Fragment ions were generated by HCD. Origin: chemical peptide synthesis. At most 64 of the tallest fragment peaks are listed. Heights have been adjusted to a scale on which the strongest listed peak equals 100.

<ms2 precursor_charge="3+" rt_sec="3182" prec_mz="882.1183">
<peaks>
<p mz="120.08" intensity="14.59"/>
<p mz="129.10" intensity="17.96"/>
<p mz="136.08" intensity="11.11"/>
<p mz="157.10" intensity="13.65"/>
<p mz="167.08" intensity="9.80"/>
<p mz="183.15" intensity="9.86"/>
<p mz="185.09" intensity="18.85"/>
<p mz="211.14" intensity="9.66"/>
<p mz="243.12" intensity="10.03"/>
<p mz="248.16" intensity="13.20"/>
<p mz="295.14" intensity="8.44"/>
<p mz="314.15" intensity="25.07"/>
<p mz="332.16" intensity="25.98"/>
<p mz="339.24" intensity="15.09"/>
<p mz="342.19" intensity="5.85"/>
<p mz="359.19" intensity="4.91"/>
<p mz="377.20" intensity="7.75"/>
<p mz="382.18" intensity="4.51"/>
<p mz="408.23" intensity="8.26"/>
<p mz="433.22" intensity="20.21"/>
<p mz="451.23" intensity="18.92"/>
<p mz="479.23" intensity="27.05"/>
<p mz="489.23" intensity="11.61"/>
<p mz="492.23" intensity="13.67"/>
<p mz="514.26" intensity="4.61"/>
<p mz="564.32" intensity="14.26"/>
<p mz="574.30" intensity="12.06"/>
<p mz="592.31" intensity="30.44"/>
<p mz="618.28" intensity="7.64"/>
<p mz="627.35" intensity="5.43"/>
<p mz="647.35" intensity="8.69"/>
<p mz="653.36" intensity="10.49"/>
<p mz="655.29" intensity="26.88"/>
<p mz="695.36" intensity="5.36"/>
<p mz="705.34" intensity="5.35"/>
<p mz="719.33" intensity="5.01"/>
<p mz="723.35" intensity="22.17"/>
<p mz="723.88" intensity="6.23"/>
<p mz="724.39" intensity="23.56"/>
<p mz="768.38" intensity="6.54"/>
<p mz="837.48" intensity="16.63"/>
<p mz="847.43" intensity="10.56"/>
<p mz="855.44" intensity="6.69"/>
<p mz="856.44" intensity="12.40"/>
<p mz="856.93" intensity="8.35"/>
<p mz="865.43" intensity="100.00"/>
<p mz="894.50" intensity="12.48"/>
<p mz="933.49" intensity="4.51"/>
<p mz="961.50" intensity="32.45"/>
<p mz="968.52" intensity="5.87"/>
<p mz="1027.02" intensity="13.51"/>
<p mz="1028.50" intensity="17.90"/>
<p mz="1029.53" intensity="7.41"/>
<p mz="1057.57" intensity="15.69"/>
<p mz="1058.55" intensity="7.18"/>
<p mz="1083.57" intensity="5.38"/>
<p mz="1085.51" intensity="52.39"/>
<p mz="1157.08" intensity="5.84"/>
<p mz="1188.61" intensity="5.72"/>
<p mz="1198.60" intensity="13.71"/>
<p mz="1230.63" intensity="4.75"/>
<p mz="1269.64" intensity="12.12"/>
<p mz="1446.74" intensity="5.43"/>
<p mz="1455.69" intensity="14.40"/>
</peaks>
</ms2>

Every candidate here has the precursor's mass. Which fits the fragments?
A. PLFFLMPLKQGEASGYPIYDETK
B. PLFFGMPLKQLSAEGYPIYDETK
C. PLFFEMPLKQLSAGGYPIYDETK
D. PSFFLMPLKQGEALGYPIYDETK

Candidate D. Number of matched b and y ions: 10 for A, 10 for B, 10 for C and 25 for D.

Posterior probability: 99%
Identified fragments:
imm F	120.08
y1-H2O	129.10
imm Y	136.08
a2	157.10
b2-H2O	167.08
int PL-CO	183.15
b2	185.09
int PL	211.14
y2	248.16
int FF	295.14
b3-H2O	314.15
b3	332.16
int PLK	339.24
int LMP	342.19
y3-H2O	359.19
y3	377.20
int SFF	382.18
int FFL	408.23
y7²⁺	433.22
a4	451.23
b4	479.23
int PIYD	489.23
y4	492.23
a5	564.32
b5-H2O	574.30
b5	592.31
int PIYDE	618.28
int PLKQGE	653.36
y5	655.29
a6	695.36
b6-H2O	705.34
b6	723.35
b13²⁺	723.88
y6	768.38
y7-H2O	847.43
y15²⁺	856.44
y7	865.43
b8	933.49
y17²⁺	961.50
y18²⁺	1027.02
y8	1028.50
y19²⁺	1083.57
y9	1085.51
y10	1198.60
y21²⁺	1230.63
y11	1269.64
b13	1446.74
y13	1455.69